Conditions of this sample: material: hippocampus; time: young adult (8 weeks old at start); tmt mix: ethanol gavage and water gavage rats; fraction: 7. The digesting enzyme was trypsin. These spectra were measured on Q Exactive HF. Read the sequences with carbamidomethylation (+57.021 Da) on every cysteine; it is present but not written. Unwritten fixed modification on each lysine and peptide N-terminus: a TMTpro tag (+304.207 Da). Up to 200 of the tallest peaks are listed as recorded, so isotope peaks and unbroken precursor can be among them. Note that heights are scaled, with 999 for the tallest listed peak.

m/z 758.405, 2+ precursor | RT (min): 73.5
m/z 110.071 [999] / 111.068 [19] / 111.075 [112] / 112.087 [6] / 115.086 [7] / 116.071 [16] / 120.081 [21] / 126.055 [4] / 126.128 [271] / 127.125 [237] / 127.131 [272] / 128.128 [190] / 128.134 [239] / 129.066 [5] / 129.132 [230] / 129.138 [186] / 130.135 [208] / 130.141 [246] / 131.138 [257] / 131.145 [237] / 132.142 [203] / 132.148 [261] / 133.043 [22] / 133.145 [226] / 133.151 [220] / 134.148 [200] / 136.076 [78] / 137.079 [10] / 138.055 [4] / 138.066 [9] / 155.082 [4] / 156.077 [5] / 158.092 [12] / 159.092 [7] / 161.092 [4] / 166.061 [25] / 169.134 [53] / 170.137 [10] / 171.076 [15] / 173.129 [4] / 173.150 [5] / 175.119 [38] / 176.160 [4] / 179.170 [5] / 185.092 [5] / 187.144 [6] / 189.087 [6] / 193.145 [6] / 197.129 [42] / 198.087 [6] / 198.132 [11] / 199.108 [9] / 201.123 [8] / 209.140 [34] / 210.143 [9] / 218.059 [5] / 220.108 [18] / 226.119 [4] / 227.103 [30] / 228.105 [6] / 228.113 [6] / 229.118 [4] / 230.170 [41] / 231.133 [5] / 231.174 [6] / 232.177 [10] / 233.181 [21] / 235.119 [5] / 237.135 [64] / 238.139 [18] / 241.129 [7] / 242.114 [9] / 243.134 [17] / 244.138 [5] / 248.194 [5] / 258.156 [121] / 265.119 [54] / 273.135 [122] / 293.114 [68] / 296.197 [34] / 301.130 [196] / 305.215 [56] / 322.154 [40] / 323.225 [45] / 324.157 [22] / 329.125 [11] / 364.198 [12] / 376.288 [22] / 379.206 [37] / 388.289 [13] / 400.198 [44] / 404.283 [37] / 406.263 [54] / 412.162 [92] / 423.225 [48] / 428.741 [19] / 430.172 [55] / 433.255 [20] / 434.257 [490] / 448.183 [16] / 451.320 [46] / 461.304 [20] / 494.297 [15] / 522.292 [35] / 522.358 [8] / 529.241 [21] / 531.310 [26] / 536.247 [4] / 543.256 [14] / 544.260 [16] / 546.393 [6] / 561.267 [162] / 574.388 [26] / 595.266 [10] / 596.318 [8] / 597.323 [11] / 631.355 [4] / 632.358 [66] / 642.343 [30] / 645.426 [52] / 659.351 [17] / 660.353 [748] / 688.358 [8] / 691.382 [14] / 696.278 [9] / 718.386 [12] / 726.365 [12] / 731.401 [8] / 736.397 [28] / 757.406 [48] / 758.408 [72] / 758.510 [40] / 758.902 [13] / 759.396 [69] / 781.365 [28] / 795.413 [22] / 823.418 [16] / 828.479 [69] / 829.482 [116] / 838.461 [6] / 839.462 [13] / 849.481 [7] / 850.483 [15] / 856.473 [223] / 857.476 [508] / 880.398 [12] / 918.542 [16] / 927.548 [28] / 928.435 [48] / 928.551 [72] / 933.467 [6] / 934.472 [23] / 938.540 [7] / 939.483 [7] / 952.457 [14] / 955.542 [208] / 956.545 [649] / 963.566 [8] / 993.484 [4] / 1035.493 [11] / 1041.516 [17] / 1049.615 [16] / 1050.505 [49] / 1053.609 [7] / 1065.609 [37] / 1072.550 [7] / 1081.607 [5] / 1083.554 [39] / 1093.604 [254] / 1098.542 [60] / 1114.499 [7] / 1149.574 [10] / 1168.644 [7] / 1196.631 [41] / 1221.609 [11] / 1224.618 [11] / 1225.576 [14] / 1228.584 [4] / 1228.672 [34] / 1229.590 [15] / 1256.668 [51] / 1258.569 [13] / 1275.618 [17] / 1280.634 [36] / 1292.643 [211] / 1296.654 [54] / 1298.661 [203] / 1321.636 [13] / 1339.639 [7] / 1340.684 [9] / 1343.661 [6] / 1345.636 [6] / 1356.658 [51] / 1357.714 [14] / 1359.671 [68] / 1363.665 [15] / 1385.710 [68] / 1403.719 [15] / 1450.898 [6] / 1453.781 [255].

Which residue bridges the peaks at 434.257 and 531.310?
The two peaks differ by 97.053; this matches proline (P), residue mass 97.053.

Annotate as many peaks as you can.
{"110.071": "Imm-H", "111.075": "Imm-H isotope", "126.128": "tag reporter", "127.125": "tag reporter", "127.131": "tag reporter", "128.128": "tag reporter", "128.134": "tag reporter", "129.132": "tag reporter", "129.138": "tag reporter", "130.135": "tag reporter", "130.141": "tag reporter", "131.138": "tag reporter", "131.145": "tag reporter", "132.142": "tag reporter", "132.148": "tag reporter", "133.145": "tag reporter", "133.151": "tag reporter", "134.148": "tag reporter", "136.076": "Imm-Y", "137.079": "Imm-Y isotope", "243.134": "y2-H2O", "244.138": "y2-H2O isotope", "296.197": "int(PVV)", "305.215": "whole tag", "324.157": "int(PEP)", "400.198": "int(VHY)", "406.263": "a1", "412.162": "int(HYE-H2O)", "423.225": "int(PEPV)", "430.172": "int(HYE)", "433.255": "int(PVVH)", "434.257": "b1", "522.292": "int(PEPVV)", "529.241": "int(VHYE)", "531.310": "b2", "543.256": "y4-H2O", "561.267": "y4", "596.318": "int(PVVHY)", "632.358": "a3", "642.343": "b3-H2O", "659.351": "int(PEPVVH)", "660.353": "b3", "758.408": "parent++", "828.479": "a5", "838.461": "b5-H2O", "856.473": "b5", "927.548": "a6", "955.542": "b6"}

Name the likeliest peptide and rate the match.
1) EPEPVVHYEI (prob. 95%)

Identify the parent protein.
NADH dehydrogenase [ubiquinone] 1 beta subcomplex subunit 8, mitochondrial (Ndufb8, B2RYS8), residues 177 to 186; it is shared, with other genes numbering 1.

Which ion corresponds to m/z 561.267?
Assignment for m/z 561.267: y4, i.e. the last 4 residues (HYEI), charge 1+.